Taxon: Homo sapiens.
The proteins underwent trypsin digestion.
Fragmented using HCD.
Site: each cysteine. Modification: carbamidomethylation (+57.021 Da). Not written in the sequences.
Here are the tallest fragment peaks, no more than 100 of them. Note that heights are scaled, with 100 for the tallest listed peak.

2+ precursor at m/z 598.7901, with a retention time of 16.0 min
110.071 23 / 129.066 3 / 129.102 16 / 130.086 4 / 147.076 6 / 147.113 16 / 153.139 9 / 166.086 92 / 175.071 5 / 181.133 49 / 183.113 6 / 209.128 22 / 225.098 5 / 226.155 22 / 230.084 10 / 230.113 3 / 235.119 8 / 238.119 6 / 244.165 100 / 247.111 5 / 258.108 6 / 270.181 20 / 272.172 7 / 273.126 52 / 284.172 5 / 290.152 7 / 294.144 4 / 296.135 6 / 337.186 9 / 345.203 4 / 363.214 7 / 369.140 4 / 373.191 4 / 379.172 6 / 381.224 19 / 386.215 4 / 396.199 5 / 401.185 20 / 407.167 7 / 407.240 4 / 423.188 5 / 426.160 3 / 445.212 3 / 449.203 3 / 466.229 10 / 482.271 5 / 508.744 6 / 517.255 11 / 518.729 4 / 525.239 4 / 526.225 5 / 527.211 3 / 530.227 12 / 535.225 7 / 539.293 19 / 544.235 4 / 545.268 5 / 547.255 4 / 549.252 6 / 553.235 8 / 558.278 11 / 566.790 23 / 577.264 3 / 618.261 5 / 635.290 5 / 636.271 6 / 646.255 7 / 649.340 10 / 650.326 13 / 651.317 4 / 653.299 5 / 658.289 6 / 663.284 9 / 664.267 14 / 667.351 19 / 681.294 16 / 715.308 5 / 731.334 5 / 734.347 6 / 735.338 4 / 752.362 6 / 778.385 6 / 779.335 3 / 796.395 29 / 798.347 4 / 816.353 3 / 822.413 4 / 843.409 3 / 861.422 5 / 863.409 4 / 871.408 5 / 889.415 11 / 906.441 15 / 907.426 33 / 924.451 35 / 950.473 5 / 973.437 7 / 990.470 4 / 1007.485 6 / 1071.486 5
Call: [+42.0106]-VMQEQGTHPK
Match confidence: 99%
Could also be: nothing close
Modifications: acetylation on the N-terminus | Precursor error: +0.1 ppm | From protein: Myosin-9 (MYH9, P35579) | Precursor neutral mass: 1195.566 Da
Peak assignments:
  110.071 imm H
  129.102 y1-H2O
  130.086 y1-NH3
  147.113 y1
  226.155 y2-H2O
  230.113 int(QE-CO)
  235.119 int(HP)
  244.165 y2
  258.108 int(QE)
  273.126 b2
  296.135 int(GTH)
  363.214 y3-H2O
  373.191 a3
  381.224 y3
  401.185 b3
  482.271 y4
  530.227 b4
  539.293 y5
  649.340 y6-H2O
  650.326 y6-NH3
  658.289 b5
  667.351 y6
  715.308 b6
  778.385 y7-H2O
  796.395 y7
  798.347 b7-H2O
  816.353 b7
  906.441 y8-H2O
  907.426 y8-NH3
  924.451 y8